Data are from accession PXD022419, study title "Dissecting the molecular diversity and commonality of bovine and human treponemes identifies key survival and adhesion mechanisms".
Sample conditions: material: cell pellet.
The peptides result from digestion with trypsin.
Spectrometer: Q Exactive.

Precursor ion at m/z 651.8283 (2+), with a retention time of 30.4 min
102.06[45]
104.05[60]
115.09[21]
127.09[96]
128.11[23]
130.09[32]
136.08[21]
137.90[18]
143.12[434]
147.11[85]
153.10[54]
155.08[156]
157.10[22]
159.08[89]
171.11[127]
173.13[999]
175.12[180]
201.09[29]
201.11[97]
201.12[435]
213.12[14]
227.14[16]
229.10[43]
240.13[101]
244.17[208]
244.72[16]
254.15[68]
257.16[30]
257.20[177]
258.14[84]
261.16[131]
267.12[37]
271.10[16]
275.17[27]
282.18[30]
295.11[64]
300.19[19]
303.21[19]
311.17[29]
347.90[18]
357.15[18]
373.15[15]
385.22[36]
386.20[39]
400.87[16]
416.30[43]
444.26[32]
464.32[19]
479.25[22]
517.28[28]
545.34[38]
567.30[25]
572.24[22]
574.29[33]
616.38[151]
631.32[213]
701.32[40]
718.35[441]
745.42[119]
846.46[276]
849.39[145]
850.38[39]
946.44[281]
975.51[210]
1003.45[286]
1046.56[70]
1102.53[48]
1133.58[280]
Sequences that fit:
- SIVGPMSGGNQQK, 99%
Chemical formula: C53H91N17O19S
Bond coverage: 10 of 12
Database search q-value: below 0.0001
Precursor neutral mass: 1301.642 Da
Residues whose order the peaks leave open: S1-I2, N10-Q11
What each peak is: 104.05 (M immonium), 127.09 (internal GP-CO), 130.09 (y1-NH3), 147.11 (y1), 155.08 (internal GP), 157.10 (internal VG), 173.13 (a2), 201.11 (internal PM-CO), 201.12 (b2), 229.10 (internal PM), 254.15 (internal VGP), 257.16 (y2-H2O), 258.14 (y2-NH3), 275.17 (y2), 282.18 (b3-H2O), 300.19 (b3), 357.15 (internal GGNQ), 373.15 (internal GPMS), 385.22 (y3-H2O), 386.20 (y3-NH3), 517.28 (y4), 567.30 (b6-H2O), 574.29 (y5), 631.32 (y6), 701.32 (y7-NH3), 718.35 (y7), 849.39 (y8), 946.44 (y9), 1003.45 (y10), 1102.53 (y11)
Likely also present: GISAETEAELKR (2+, m/z 652.35): 171.11 (b2), 175.12 (y1), 303.21 (y2), 416.30 (y3), 545.34 (y4), 616.38 (y5), 745.42 (y6), 846.46 (y7), 975.51 (y8), 1133.58 (y10)